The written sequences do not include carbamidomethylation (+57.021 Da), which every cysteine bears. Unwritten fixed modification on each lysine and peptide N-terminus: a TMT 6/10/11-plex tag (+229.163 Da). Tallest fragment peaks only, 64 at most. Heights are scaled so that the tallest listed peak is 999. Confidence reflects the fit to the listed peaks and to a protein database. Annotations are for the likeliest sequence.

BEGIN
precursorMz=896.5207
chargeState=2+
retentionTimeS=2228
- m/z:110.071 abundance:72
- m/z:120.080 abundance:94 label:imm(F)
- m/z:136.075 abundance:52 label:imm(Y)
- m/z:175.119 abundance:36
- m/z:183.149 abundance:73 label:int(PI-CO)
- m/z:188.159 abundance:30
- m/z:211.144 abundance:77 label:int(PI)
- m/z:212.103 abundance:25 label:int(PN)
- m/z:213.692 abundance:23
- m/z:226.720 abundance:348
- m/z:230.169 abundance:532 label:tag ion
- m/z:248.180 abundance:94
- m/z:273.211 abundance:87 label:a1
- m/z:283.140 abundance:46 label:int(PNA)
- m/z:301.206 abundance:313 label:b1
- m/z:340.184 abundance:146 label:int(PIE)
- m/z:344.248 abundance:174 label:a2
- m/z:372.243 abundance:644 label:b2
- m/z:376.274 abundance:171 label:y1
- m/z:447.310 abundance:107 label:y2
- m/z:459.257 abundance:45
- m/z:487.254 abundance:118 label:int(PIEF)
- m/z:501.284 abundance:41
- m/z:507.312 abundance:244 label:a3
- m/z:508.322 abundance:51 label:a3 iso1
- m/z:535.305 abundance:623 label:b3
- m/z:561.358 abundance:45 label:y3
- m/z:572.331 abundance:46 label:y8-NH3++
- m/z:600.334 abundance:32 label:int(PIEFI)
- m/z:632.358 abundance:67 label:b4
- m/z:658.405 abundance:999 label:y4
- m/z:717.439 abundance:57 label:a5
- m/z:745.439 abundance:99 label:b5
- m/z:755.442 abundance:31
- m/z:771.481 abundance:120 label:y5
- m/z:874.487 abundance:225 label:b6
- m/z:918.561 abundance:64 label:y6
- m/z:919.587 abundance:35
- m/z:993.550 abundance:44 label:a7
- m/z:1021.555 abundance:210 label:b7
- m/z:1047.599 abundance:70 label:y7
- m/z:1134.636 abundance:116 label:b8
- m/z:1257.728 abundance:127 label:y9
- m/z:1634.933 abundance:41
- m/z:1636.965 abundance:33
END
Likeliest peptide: AAYPIEFIPNAK
Estimated confidence: high, 99%
Modifications: only the fixed ones; Elemental formula: C80[13C]8H136N16[15N]2O21; Error: -3.8 ppm; Intensity explained: 88%; Neutral mass: 1791.027 Da

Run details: Organism(s): Arabidopsis thaliana. Sample details: material: whole seedlings. Protein digestion was performed with trypsin. Setup: Q Exactive, HCD.